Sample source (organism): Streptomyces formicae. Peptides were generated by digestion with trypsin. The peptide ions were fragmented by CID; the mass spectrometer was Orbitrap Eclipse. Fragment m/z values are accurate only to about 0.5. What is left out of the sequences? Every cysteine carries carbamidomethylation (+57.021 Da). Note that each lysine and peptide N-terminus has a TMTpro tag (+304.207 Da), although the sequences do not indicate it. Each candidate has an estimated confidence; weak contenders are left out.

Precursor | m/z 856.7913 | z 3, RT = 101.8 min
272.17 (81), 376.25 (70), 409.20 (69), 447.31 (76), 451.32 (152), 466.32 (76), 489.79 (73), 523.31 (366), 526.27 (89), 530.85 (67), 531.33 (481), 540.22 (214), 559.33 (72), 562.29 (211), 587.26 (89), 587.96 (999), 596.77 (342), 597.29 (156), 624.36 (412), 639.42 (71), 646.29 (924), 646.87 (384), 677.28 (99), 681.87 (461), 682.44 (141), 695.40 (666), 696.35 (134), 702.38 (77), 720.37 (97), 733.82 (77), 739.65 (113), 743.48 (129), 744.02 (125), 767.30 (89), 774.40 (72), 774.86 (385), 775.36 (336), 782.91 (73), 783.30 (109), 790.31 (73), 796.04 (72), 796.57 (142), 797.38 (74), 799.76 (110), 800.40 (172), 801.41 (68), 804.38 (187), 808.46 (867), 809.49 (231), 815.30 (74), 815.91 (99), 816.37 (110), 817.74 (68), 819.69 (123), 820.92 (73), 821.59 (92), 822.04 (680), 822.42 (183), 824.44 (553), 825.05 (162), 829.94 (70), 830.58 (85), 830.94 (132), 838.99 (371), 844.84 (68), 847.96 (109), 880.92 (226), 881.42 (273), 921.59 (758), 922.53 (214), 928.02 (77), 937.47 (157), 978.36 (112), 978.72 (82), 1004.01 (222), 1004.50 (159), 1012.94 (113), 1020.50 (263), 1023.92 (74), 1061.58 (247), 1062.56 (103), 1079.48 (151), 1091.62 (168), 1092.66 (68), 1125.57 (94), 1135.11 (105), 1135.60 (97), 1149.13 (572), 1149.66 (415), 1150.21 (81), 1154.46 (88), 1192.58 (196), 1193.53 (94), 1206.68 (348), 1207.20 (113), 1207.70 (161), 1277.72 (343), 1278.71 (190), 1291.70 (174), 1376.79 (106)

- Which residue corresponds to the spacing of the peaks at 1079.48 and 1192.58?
  The step is 113.10; leucine or isoleucine (L/I) has residue mass 113.08 and matches it.

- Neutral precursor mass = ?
  2567.352 Da, where the mass equals 3 times (m/z − 1.00728).

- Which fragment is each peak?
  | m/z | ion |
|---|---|
| 272.17 | y(2) +PR |
| 409.20 | y(3) +H |
| 466.32 | y(4) +G |
| 523.31 | y(5) +G |
| 624.36 | y(6) +T |
| 695.40 | y(7) +A |
| 808.46 | y(8) +I |
| 921.59 | y(9) +L |
| 1020.50 | y(10) +V |
| 1091.62 | y(11) +A |
| 1206.68 | y(12) +D |
| 1277.72 | y(13) +A |
| 639.42 | y(13)^2 |
| 1376.79 | y(14) +V |
| 796.04 | y(16)^2 +TL |
| 531.33 | y(16)^3 |
| 1004.01 | y(20)^2 |
| 376.25 | b(1) +A |
| 447.31 | b(2) +A |
| 562.29 | b(3) +D |
| 720.37 | b(5) +GT |
| 978.36 | b(7) +EE |
| 489.79 | b(7)^2 |
| 1079.48 | b(8) +T |
| 1192.58 | b(9) +L |
| 1291.70 | b(10) +V |
| 681.87 | b(11)^2 +A |
| 739.65 | b(12)^2 +D |
| 774.86 | b(13)^2 +A |
| 824.44 | b(14)^2 +V |
| 880.92 | b(15)^2 +L |
| 937.47 | b(16)^2 +I |
| 1149.13 | b(21)^2 |
| 702.38 | b(5)-18 |
| 1061.58 | y(21)^2 or b(8)-18 |
| 696.35 | y(7) M+1 |
| 809.49 | y(8) M+1 |
| 922.53 | y(9) M+1 |
| 1092.66 | y(11) M+1 |
| 1193.53 | b(9) M+1 |
| 1278.71 | y(13) M+1 |

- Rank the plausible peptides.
  AADGTEETLVADAVLIATGGHPR
Estimated confidence: 0.99

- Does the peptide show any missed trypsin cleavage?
  Missed sites: 0.

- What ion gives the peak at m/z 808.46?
  At m/z 808.46 the ion is y(8), which denotes the last 8 residues (IATGGHPR), charge 1+.

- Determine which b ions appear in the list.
  b1, b2, b3, b5, b7, b8, b9, b10, b11, b12, b13, b14, b15, b16 and b21.